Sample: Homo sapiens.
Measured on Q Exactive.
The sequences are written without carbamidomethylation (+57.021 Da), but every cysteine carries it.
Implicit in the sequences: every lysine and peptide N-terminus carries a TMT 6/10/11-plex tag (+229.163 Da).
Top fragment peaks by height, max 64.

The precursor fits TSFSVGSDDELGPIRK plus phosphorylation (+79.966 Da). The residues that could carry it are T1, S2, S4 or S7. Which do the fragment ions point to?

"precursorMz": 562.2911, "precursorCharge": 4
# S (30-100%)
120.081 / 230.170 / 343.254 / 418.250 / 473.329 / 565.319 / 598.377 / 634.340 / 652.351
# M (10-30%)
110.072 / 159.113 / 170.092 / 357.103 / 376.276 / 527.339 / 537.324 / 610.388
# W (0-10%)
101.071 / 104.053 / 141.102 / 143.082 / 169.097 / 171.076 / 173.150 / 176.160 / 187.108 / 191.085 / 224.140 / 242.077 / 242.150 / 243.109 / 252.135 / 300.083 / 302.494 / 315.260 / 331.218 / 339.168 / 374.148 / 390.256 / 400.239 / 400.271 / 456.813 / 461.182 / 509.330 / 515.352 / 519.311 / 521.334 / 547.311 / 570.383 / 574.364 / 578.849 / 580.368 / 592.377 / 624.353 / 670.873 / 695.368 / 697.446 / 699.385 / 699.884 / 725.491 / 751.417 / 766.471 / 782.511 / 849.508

b4 at 652.351 and b5 at 751.417 can be explained by S7 but not by S4. When tested against b2 at 418.250, b3 at 565.319 and b4 at 652.351, the placement at S7 holds and the placement at S2 does not. The signal assigned to b2 at 418.250, b3 at 565.319 and b4 at 652.351 is compatible with S7 and not with T1. The modification is placed on S7, which gives TSFSVGS(+79.97)DDELGPIRK.

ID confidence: very high, 99%
Peak labels:
whole tag	230.17
b4	652.35
F immonium	120.08
b4-H2O	634.34
b3	565.32
b2	418.25
y1	376.28
a3	537.32
a4	624.35
y6++	456.81
b1	331.22
b2-H2O	400.24
y7++	521.33
y11-H3PO4++ M+1	699.88
y5++	400.27
y5-NH3	782.51
a2	390.26
y11-H3PO4++	699.39
b5	751.42
y2-NH3	515.35
y8++	578.85
b3-H2O	547.31
y4-NH3	725.49
y10-H3PO4++	670.87